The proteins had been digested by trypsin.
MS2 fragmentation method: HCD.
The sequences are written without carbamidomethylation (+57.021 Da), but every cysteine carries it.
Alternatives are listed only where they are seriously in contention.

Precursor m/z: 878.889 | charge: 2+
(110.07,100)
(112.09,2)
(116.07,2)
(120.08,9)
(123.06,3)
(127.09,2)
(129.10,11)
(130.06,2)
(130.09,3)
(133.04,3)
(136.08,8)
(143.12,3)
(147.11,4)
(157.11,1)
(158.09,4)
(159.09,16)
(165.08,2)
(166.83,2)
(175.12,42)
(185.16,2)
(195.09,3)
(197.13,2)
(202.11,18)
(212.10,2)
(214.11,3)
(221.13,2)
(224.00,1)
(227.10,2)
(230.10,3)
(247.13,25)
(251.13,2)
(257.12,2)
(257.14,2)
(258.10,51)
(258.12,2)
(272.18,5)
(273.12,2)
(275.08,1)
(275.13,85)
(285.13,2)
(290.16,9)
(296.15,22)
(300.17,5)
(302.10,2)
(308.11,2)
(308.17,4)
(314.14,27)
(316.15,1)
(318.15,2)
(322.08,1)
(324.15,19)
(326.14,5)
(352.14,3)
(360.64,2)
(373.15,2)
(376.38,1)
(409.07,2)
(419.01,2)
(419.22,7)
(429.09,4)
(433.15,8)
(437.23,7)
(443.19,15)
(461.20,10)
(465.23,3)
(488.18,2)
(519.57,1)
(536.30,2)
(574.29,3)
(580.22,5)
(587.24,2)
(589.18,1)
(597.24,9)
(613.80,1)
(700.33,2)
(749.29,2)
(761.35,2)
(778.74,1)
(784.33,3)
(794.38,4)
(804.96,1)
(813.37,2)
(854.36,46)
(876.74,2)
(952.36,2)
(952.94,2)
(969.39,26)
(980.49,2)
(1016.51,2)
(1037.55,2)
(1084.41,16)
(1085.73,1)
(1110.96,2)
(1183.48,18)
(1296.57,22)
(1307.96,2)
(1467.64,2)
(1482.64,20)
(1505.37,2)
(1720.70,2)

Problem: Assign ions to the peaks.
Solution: y1 +R = 175.12, y4 +FCD = 597.24, y6 +AW = 854.36, y7 +D = 969.39, y8 +D = 1084.41, y9 +V = 1183.48, y10 +L = 1296.57, y11 +W = 1482.64, b2 +HH = 275.13, b3 +W = 461.20, b4 +L = 574.29, b11 = 1467.64, y1-H2O = 157.11, y1-NH3 = 158.09, y2-NH3 = 273.12, y3-NH3 = 433.15, y4-NH3 = 580.22, y7-NH3 = 952.36, b2-H2O = 257.12, b3-H2O = 443.19, a2 = 247.13, internal AW = 258.12, internal WL-CO = 272.18, internal HW-CO = 296.15, internal WL = 300.17, internal DDA = 302.10, internal FC = 308.11, internal HW = 324.15, internal DAW = 373.15, internal HWL = 437.23, internal DDAW = 488.18, internal HWLV = 536.30, immonium H = 110.07, immonium R-NH3 = 112.09, immonium F = 120.08, immonium C(cam) = 133.04, immonium W = 159.09

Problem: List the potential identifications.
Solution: HHWLVDDAWFCDR
Match confidence: 0.99
Runners-up: n/a

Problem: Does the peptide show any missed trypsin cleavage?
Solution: No missed cleavages.

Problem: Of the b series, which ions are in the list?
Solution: b2, b3, b4 and b11.

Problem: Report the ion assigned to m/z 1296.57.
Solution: What appears at m/z 1296.57 is y10, namely the last 10 residues (LVDDAWFCDR), charge 1+.